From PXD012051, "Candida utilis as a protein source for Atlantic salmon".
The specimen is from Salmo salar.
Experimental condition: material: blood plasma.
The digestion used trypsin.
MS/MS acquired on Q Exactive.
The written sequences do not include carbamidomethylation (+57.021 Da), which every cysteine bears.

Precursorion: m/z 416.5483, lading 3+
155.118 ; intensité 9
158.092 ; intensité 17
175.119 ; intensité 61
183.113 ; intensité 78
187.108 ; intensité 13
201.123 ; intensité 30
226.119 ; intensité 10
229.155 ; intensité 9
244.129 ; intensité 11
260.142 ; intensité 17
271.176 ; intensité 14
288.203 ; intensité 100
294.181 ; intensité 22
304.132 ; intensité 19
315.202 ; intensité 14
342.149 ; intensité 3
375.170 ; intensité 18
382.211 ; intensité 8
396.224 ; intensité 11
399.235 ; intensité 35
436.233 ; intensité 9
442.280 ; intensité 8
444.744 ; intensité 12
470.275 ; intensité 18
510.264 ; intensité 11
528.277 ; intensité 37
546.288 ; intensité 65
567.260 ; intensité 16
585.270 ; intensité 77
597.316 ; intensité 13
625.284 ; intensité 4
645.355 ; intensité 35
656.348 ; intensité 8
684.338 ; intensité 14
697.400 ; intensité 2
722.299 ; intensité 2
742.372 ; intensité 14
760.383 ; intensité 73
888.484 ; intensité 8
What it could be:
- EVMKDVEELR, probability 99%
Mods: none | Molecular formula: C52H90N14O19S | Share of listed intensity explained: 72% | Backbone bonds with an ion: 7 of 9 | Measured neutral mass: 1246.623 Da | Termini: one end was not made by the enzyme
Assigned peaks: 158.09 is y1-NH3; 175.12 is y1; 201.12 is a2; 244.13 is internal KD; 260.14 is internal MK; 271.18 is y2-NH3; 288.20 is y2; 342.15 is b3-H2O; 375.17 is internal MKD; 399.24 is y3-H2O; 436.23 is y7-NH3++; 444.74 is y7++; 510.26 is y8++; 528.28 is y4-H2O; 546.29 is y4; 585.27 is b5-H2O; 645.36 is y5; 684.34 is b6-H2O; 742.37 is y6-H2O; 760.38 is y6; 888.48 is y7